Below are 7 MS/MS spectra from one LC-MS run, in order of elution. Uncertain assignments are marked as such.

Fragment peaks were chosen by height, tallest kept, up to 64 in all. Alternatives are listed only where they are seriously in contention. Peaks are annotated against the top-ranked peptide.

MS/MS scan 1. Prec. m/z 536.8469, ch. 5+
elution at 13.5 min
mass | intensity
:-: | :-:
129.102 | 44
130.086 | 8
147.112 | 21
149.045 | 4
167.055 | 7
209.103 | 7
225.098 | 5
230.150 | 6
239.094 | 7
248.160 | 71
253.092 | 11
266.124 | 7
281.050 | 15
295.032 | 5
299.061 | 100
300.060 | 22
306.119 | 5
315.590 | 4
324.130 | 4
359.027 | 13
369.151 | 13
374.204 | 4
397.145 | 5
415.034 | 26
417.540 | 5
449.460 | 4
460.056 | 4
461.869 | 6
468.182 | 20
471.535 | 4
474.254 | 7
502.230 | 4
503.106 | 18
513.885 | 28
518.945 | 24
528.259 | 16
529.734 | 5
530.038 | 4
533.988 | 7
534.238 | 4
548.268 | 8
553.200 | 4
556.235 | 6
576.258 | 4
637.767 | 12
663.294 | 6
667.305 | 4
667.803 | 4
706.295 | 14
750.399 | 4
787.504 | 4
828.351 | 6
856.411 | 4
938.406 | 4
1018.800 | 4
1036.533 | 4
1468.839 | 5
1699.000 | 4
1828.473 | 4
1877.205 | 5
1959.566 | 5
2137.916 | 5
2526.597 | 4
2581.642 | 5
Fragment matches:
248.160  y2
129.102  y1-H2O
513.885  b14 3+
147.112  y1
468.182  b5
706.295  b13 2+
369.151  a4
637.767  b12 2+
130.086  y1-NH3
548.268  y5
266.124  y5-NH3 2+
556.235  b11 2+
663.294  y6
230.150  y2-H2O
397.145  b4
324.130  int DHA
Ranking:
#1 GSDHAPSGHHQYHQLINHDANDTK at M+1, 85%
Chemical formula: C112H163N39O39
Explained intensity: 39%
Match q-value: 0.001
Observed mass: 2679.198 Da (M+1 peak)
Order taken from the database: G1-H4, P6-Q11, L15-H18, A20-D22

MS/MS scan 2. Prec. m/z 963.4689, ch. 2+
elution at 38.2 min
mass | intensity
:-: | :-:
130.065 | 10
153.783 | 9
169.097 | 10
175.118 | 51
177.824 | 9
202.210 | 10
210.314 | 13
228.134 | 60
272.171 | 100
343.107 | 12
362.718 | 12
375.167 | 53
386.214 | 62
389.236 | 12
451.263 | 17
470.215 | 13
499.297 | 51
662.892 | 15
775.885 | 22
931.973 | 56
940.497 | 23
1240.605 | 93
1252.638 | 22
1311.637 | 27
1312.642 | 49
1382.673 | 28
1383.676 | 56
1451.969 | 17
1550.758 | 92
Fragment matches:
272.171  y2
1240.605  y11
1550.758  y15
386.214  y3
228.134  b2
1383.676  y13 13C
375.167  b3
175.118  y1
499.297  y4
1312.642  y12 13C
1382.673  y13
1311.637  y12
940.497  y8
775.885  y15 2+
169.097  int PA
Ranking:
#1 LNM(ox)PAAAADNNNNVINPR at M+1, 99%
Chemical formula: C78H129N27O28S
Explained intensity: 77%
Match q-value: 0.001
Observed mass: 1924.923 Da (M+1 peak)
Order taken from the database: L1-N2, P4-A5, A8-N10, N11-V14

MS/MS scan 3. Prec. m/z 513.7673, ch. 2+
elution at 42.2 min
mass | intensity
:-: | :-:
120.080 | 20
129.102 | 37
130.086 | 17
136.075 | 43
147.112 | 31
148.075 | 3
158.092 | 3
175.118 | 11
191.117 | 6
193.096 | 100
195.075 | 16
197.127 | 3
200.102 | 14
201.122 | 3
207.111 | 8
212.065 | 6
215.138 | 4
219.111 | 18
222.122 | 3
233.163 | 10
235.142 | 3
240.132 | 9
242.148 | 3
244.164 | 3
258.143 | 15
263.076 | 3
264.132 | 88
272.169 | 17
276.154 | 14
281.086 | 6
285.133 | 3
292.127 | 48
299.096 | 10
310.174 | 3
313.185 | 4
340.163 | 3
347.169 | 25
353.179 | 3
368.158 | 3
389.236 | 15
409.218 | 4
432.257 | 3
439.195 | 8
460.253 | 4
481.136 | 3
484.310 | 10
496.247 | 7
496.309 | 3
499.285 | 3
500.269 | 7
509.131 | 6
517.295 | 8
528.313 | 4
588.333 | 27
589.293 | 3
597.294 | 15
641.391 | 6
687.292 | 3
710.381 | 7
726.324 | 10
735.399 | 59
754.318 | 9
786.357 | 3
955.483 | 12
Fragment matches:
264.132  a2
735.399  y6
292.127  b2
136.075  Imm-Y
129.102  y1-H2O
147.112  y1
588.333  y5
347.169  int FAQ
120.080  Imm-F
219.111  int FA
130.086  y1-NH3
258.143  y2-H2O
389.236  y3
200.102  int AQ
276.154  y2
517.295  y4
439.195  b3
500.269  y4-NH3
191.117  int FA-CO
460.253  int FAQI
313.185  int AQI
499.285  y4-H2O
242.148  int QI
Ranking:
#1 (cam)-AYFAQIEK, 50%
Observed mass: 1025.520 Da

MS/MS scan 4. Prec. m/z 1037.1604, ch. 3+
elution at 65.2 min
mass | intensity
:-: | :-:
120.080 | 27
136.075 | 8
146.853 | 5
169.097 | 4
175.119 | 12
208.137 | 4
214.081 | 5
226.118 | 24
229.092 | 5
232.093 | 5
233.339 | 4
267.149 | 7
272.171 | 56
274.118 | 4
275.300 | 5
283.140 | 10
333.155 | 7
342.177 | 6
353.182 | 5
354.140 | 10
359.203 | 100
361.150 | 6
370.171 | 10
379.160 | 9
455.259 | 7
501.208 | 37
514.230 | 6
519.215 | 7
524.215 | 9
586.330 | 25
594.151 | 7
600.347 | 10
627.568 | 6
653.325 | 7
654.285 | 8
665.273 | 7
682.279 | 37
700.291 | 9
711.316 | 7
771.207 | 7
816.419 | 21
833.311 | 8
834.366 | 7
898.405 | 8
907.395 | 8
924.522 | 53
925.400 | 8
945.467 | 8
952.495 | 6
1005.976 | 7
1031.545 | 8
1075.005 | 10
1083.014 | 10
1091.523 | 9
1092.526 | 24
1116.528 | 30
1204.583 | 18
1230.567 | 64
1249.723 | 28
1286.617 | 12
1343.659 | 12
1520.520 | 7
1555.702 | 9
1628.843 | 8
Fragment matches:
359.203  y3
1230.567  y11
272.171  y2
682.279  b7-H2O
1116.528  y10
120.080  Imm-F
586.330  y5
226.118  int PQ
816.419  y7
1343.659  y12
175.119  y1
283.140  int PAN
1083.014  y20-NH3 2+
370.171  int PANS
1091.523  y20 2+
524.215  b5-H2O
379.160  b4
700.291  b7
907.395  b9-H2O
925.400  b9
945.467  y8
136.075  Imm-Y
455.259  y4-NH3
361.150  b4-H2O
342.177  y3-NH3
232.093  b3
229.092  int NN
214.081  b3-H2O
169.097  int AP
Ranking:
#1 SGSFYSAPQPANSLQNNINGNETENISPR at M+3, 85%
Chemical formula: C130H200N40O49
Explained intensity: 59%
Observed mass: 3108.459 Da (M+3 peak)
Order taken from the database: S1-S3, Y5-A7, P8-Q9, P10-N17, G20-N21, T23-E24, N25-I26

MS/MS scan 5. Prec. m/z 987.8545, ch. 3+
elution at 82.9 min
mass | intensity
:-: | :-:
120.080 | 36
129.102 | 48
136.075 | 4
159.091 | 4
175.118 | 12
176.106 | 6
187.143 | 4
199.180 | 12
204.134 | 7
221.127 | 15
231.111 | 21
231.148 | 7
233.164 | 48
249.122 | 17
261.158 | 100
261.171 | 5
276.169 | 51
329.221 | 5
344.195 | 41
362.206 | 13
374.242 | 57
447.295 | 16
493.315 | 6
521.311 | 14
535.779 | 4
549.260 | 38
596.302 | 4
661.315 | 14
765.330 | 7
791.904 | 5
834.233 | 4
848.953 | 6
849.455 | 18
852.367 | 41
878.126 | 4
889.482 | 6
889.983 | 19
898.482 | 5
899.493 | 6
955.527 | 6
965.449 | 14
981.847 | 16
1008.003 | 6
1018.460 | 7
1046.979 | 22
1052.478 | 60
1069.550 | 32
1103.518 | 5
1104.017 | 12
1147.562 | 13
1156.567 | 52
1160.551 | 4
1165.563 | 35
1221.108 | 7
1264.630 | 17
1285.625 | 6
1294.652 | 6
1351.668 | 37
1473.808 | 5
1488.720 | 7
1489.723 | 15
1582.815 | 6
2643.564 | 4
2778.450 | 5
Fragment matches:
261.158  b2
1052.478  y10
374.242  b3
1156.567  y22 2+
276.169  int FK
233.164  a2
852.367  y8
549.260  y5
1351.668  y13
120.080  Imm-F
1165.563  y11
889.983  b16-H2O 2+ 13C
849.455  b15 2+ 13C
1264.630  y12
1489.723  y14 13C
521.311  b4
965.449  y9
1147.562  y11-H2O
175.118  y1
1488.720  y14
765.330  y7
493.315  a4
889.482  b16-H2O 2+
848.953  b15 2+
1285.625  y24-NH3 2+
898.482  b16 2+
596.302  int PNSPSI
Ranking:
#1 LFIFKPNSPSILDHSVISISTDTGSER at M+1, 99%
Chemical formula: C132H210N34O43
Explained intensity: 64%
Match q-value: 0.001
Observed mass: 2960.542 Da (M+1 peak)
Order taken from the database: L1-F2, P6-D13, T21-D22, T23-E26

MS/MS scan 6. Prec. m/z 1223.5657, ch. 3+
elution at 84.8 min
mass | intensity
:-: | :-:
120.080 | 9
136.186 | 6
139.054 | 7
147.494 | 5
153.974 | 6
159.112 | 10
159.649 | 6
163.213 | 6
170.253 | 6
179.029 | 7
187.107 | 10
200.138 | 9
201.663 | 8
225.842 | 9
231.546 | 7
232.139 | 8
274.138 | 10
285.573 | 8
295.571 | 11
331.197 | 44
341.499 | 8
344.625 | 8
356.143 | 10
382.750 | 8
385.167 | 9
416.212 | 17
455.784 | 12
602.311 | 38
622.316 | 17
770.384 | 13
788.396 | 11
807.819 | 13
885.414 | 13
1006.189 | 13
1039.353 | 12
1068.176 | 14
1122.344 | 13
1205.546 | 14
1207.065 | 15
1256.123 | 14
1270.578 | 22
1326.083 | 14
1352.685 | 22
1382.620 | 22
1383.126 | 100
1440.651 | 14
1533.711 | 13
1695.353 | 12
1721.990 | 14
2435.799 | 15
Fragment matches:
1383.126  y24 2+
331.197  y3
602.311  b6
1352.685  y13
622.316  y6
416.212  int STNI
1205.546  y21 2+
1326.083  y23-NH3 2+
885.414  b8-NH3
770.384  b7-H2O
788.396  b7
159.112  a2
187.107  b2
274.138  b3
356.143  int PEE
120.080  Imm-F
Ranking:
#1 SVSTNIWNPEEPN(deam)FIQC(cam)HC(cam)PATGQYLGSFPSK at M+2, 65%
#2 SVSTNIWNPEEPNFIQ(deam)C(cam)HC(cam)PATGQYLGSFPSK at M+2, 20%
Observed mass: 3667.675 Da (M+2 peak)

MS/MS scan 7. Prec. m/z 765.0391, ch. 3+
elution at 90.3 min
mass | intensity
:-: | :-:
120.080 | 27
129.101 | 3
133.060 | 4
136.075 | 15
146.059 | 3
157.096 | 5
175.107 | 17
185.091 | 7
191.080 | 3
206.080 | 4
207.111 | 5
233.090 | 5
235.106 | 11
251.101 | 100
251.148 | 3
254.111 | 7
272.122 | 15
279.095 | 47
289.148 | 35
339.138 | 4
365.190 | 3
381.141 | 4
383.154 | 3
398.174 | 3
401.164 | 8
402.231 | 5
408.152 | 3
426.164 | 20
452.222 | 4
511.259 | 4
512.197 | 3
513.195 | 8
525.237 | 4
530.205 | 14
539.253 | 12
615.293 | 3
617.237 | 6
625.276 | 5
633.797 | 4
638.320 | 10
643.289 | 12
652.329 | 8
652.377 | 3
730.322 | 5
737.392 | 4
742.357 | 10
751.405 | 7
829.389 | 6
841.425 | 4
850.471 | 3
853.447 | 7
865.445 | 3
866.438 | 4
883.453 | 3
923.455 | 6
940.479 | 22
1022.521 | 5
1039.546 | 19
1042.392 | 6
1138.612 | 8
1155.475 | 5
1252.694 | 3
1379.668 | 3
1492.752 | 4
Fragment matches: -
Ranking: unknown
Observed mass: 2292.095 Da

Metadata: The specimen is from Saccharomyces cerevisiae. Experimental condition: strain: BY4742 derivative; material: purified oligosaccharyltransferase complex; genotype: OST3 complex only (ost6 deletion, OST3 overexpression, OST4-1D4 tag); extract: tryptic peptides, EndoH deglycosylated. Enzymatic digestion was performed using trypsin. The measurements used Q Exactive as the mass spectrometer and HCD for fragmentation.